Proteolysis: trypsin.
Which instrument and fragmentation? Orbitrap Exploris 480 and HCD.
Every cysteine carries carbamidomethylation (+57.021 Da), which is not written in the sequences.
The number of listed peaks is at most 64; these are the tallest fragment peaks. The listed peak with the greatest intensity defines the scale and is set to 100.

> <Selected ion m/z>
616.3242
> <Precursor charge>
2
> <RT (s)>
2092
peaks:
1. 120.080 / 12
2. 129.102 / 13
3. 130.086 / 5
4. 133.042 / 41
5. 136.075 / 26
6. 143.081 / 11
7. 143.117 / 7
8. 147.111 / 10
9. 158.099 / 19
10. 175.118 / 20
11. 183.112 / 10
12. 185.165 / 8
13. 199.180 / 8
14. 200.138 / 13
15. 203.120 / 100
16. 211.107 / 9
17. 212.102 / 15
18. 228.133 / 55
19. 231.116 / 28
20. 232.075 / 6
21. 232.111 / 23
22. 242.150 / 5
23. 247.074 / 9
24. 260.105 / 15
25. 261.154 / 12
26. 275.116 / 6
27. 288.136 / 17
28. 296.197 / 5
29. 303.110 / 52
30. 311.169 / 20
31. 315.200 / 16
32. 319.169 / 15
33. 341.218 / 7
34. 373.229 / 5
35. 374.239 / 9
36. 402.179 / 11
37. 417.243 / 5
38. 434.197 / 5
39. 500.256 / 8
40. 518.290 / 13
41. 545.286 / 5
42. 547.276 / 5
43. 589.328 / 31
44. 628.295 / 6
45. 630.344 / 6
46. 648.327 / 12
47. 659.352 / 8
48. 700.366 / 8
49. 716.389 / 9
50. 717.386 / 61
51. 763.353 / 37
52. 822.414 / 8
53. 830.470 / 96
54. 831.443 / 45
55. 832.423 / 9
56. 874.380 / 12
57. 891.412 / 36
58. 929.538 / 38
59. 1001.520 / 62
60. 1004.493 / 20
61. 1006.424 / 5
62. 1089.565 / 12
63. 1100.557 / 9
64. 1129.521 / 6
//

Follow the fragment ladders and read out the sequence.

Precursor neutral mass is 1230.634 Da (m/z 616.3242, charge state 2+).

Starting from water plus a proton (19.018), the y series reads from the C-terminus:
y1 175.118: +156.100 = R
y3 417.243: +242.125 = a mass that would fit E + L/I, or K + N
y4 518.290: +101.047 = T
y5 589.328: +71.038 = A
y6 717.386: +128.058 = Q
y7 830.470: +113.084 = L/I
y8 929.538: +99.068 = V
y9 1089.565: +160.027 = C(+57.02)
Whole peptide (MH+) minus the last y ion: 142.08 = maybe A + A

b series from the N-terminal end, starting value H+ (1.007):
b2 143.081: +142.074 = maybe A + A
b3 303.110: +160.029 = C(+57.02)
b4 402.179: +99.069 = V

Partial sequence: [gap 142.074]CVLQAT[gap 242.125]R. Leu and Ile weigh the same, so both are written L.

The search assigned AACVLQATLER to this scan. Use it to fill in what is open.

142.074 = AA (calculated 142.074)
242.125 = LE (calculated 242.127)
The peptide's calculated mass is 1230.639 Da.

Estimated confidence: 99%
Fragment assignments: y7 at 830.47 | y6 at 717.39 | b3 at 303.11 | immonium C(cam) at 133.04 | y8 at 929.54 | y5 at 589.33 | y1 at 175.12 | y4 at 518.29 | y9 at 1089.57 | b4 at 402.18 | b2 at 143.08 | y6-NH3 at 700.37 | int VLQ at 341.22 | a3 at 275.12 | y3 at 417.24 | y9++ at 545.29